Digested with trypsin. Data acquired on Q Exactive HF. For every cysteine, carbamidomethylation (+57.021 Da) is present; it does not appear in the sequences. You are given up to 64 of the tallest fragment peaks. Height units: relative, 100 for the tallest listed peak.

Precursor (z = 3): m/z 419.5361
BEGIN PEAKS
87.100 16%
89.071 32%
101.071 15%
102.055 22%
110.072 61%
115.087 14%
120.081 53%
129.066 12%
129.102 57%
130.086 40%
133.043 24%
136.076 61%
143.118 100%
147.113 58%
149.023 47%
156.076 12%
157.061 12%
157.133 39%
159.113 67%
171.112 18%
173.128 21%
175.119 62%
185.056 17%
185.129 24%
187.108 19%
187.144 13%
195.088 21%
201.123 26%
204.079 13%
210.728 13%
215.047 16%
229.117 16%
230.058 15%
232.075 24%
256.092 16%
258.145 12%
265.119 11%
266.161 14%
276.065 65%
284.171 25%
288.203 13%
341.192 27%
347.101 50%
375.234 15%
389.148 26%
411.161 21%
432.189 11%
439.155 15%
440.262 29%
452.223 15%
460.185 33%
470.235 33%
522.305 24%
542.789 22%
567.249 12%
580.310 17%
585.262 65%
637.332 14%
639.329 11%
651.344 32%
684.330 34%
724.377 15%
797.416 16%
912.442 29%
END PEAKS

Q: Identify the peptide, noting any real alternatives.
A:
1. IACDLVDEGHK - 0.99

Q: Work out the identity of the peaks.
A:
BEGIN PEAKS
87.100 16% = ?
89.071 32% = ?
101.071 15% = ?
102.055 22% = imm. E
110.072 61% = imm. H
115.087 14% = ?
120.081 53% = ?
129.066 12% = ?
129.102 57% = y(1)-H2O
130.086 40% = y(1)-NH3
133.043 24% = imm. C(cam)
136.076 61% = ?
143.118 100% = ?
147.113 58% = y(1)
149.023 47% = ?
156.076 12% = ?
157.061 12% = ?
157.133 39% = a(2)
159.113 67% = ?
171.112 18% = ?
173.128 21% = ?
175.119 62% = ?
185.056 17% = ?
185.129 24% = b(2)
187.108 19% = ?
187.144 13% = ?
195.088 21% = ?
201.123 26% = ?
204.079 13% = ?
210.728 13% = ?
215.047 16% = ?
229.117 16% = ?
230.058 15% = ?
232.075 24% = ?
256.092 16% = ?
258.145 12% = ?
265.119 11% = ?
266.161 14% = y(2)-H2O
276.065 65% = ?
284.171 25% = y(2)
288.203 13% = ?
341.192 27% = y(3)
347.101 50% = ACD internal
375.234 15% = ?
389.148 26% = CDL internal
411.161 21% = ?
432.189 11% = a(4)
439.155 15% = DEGH internal
440.262 29% = ?
452.223 15% = y(4)-H2O
460.185 33% = b(4)
470.235 33% = y(4)
522.305 24% = ?
542.789 22% = ?
567.249 12% = y(5)-H2O
580.310 17% = ?
585.262 65% = y(5)
637.332 14% = ?
639.329 11% = ?
651.344 32% = ?
684.330 34% = y(6)
724.377 15% = ?
797.416 16% = y(7)
912.442 29% = y(8)
END PEAKS

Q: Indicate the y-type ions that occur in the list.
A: y1, y2, y3, y4, y5, y6, y7 and y8.

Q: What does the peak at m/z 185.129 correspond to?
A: Ion: b(2). m/z: 185.129. Corresponds to the first 2 residues (IA), charge 1+.

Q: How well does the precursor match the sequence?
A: The calculated m/z equals 419.5362; accordingly, the error equals -0.2 ppm.